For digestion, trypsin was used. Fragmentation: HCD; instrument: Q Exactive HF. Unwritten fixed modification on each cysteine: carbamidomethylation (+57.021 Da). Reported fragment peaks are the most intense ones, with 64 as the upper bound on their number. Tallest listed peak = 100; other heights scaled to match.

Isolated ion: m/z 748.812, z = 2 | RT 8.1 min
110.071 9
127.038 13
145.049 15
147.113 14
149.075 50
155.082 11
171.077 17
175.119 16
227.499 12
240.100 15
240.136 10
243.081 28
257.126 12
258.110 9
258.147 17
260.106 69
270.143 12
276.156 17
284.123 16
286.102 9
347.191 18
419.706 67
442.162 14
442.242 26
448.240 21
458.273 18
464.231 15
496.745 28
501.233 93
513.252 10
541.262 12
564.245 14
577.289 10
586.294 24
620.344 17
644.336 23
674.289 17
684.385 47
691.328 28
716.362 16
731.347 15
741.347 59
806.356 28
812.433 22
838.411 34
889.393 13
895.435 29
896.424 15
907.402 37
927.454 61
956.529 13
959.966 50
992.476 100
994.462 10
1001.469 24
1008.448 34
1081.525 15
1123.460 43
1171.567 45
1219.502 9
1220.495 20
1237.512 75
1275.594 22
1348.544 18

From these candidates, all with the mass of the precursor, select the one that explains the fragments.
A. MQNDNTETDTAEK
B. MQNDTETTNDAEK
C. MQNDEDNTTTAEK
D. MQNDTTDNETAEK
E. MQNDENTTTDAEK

Answer: D
Matching the b and y ions to the spectrum gives 8 for A, 8 for B, 8 for C, 12 for D and 7 for E.

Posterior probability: 99%
Assignments: y1 = 147.113 | b2-NH3 = 243.081 | y2-H2O = 258.147 | b2 = 260.106 | y2 = 276.156 | y3 = 347.191 | y4 = 448.240 | y5 = 577.289 | y6-NH3 = 674.289 | y6 = 691.328 | y7 = 806.356 | y8-H2O = 889.393 | y8 = 907.402 | y9 = 1008.448 | y10 = 1123.460 | y11-H2O = 1219.502 | y11-NH3 = 1220.495 | y11 = 1237.512 | y12-NH3 = 1348.544